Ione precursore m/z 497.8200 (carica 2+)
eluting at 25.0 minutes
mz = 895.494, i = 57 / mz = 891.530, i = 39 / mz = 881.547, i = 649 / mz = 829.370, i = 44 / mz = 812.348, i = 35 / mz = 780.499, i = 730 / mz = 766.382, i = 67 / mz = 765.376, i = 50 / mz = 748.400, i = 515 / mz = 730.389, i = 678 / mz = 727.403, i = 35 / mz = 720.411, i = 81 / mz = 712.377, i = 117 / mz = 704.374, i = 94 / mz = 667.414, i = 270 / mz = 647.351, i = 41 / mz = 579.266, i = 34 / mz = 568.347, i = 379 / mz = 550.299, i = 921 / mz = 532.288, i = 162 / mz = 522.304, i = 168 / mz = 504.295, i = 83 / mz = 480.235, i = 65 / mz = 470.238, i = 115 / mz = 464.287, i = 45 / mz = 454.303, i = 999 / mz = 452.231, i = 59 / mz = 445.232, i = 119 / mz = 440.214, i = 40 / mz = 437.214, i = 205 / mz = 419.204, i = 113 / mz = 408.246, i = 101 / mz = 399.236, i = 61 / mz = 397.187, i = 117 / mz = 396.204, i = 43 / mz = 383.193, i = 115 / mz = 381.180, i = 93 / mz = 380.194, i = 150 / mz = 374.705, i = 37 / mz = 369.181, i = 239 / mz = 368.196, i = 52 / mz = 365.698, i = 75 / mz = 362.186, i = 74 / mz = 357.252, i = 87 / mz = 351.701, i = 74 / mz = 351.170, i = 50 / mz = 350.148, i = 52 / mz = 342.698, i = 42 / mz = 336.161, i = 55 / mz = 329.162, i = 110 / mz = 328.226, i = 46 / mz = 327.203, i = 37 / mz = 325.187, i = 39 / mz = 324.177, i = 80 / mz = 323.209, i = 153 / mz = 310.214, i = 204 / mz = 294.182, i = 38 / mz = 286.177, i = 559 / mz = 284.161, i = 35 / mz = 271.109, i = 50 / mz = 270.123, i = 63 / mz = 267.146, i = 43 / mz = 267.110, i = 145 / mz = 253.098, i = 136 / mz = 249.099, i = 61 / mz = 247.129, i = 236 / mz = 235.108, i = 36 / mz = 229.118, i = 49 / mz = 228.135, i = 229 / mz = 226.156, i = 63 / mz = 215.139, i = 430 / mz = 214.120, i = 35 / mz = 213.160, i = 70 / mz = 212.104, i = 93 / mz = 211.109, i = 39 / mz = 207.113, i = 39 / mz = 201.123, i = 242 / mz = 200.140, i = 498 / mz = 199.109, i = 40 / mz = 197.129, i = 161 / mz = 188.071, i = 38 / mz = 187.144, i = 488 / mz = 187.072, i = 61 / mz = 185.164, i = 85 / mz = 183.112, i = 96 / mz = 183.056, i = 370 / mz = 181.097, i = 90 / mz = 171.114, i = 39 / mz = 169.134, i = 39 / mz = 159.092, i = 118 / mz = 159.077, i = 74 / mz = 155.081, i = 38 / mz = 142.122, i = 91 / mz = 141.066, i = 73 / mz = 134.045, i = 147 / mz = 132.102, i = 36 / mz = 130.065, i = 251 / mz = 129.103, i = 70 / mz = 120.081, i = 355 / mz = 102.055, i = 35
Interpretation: ITLVNPPKI, 0.99
Bond coverage: 7 of 8 | Neutral mass: 993.625 Da
Peak labels:
m/z 132.102: y1
m/z 187.144: a2
m/z 197.129: b2-18
m/z 215.139: b2
m/z 310.214: b3-18
m/z 323.209: internal-PPK
m/z 327.203: internal-LVN
m/z 328.226: b3
m/z 357.252: y3
m/z 454.303: y4
m/z 568.347: y5
m/z 667.414: y6
m/z 780.499: y7
m/z 881.547: y8

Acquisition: Sample conditions: organism: Desulfofundulus kuznetsovii; strain: TPOSR; material: cells; genotype: wild type; treatment: electron donor: lactate (control); dose: 20 mM; time: mid-exponential phase; setting: 55 °C. Peptides were generated by digestion with trypsin. MS/MS on Orbitrap Exploris 480, fragmentation by HCD.